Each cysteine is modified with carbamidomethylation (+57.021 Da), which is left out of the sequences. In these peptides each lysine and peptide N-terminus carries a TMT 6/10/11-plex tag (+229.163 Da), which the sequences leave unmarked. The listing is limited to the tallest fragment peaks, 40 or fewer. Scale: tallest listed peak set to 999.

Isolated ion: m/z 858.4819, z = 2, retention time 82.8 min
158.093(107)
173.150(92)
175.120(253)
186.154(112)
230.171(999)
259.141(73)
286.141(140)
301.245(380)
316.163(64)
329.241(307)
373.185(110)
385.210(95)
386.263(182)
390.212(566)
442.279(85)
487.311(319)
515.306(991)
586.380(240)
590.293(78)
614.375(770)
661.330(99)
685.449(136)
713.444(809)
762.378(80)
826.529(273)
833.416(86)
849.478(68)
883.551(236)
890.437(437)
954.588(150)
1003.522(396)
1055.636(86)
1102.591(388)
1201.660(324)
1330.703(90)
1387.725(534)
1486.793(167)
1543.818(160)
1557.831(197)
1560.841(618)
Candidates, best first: {"VGEVVIGATAAEGGTR": 0.99}
Modified residues: only the fixed ones | Formula: C70[13C]4H127N20[15N]O25 | Explained intensity: 87% | Backbone bonds with an ion: 12 of 15 | Protein: CO dehydrogenase/acetyl-CoA synthase delta subunit, TIM barrel (Dhaf_2793, B8FX98) | Position in protein: 14-29 | Order not shown by the fragments: A11-E12, G13-T15
Explained peaks: y1-NH3 (158.093), y1 (175.120), whole tag (230.171), y2-NH3 (259.141), int(GEV) (286.141), a1 (301.245), y3-NH3 (316.163), b1 (329.241), y4-NH3 (373.185), int(GEVV) (385.210), b2 (386.263), y4 (390.212), a3 (487.311), b3 (515.306), a4 (586.380), y6 (590.293), b4 (614.375), y7 (661.330), a5 (685.449), b5 (713.444), y8 (762.378), b6 (826.529), y9 (833.416), p-H2O^2+ (849.478), b7 (883.551), y10 (890.437), b8 (954.588), y11 (1003.522), b9 (1055.636), y12 (1102.591), y13 (1201.660), y14 (1330.703), y15 (1387.725)

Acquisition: The sample was taken from Desulfitobacterium hafniense DCB-2. Recorded for this sample: strain: DCB-2; material: cells; extract: OFF-Gel peptide fraction; fraction: 02. Proteolysis was carried out with trypsin. Instrument: Orbitrap Fusion Lumos; fragmentation: HCD.